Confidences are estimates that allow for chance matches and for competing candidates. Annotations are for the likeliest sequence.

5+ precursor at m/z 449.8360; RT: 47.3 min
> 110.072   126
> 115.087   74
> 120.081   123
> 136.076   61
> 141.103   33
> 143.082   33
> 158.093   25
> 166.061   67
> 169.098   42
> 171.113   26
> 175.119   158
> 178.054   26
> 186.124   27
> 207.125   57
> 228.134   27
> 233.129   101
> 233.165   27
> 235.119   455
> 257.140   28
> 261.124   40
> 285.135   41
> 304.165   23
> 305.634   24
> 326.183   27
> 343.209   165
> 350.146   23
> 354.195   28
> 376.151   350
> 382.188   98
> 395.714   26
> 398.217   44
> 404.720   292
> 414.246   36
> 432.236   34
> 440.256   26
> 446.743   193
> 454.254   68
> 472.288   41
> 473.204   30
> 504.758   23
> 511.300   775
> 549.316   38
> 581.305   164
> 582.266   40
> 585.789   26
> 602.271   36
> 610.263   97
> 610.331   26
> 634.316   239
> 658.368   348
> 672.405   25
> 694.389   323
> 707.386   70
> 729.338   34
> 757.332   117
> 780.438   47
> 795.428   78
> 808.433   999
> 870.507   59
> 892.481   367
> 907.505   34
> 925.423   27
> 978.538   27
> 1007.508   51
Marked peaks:
mz,ion
175.119,y1
343.209,y3
414.246,y4
511.300,y5
658.368,y6
795.428,y7
398.217,y7 2+
892.481,y8
446.743,y8 2+
1007.508,y9
585.789,y10 2+
634.316,y11 2+
581.305,b5
694.389,b6
808.433,b7
404.720,b7 2+
907.505,b8
454.254,b8 2+
978.538,b9
158.093,y1-NH3
326.183,y3-NH3
395.714,b7-H2O 2+
171.113,a2
780.438,a7
141.103,int. AP-CO
169.098,int. AP
207.125,int. PH-CO
228.134,int. LN
233.129,int. PY-CO
235.119,int. PH
257.140,int. HF-CO
261.124,int. PY
285.135,int. HF
350.146,int. DPH
376.151,int. PYD
382.188,int. PHF
473.204,int. PYDP
610.263,int. PYDPH
707.386,int. PRPELN
757.332,int. PYDPHF
110.072,imm. H
120.081,imm. F
136.076,imm. Y
Call: TPRPELNVAPYDPHFPAPAR
Estimated confidence: confident
Elemental formula: C103H153N29O28
Theoretical neutral mass: 2244.1440 Da
Species: Homo sapiens

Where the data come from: Sample: Homo sapiens. Conditions of this sample: strain: U2OS; material: cells; method: Q Exactive HF; fraction: F2. Digestion enzyme: trypsin. MS/MS fragmentation: HCD.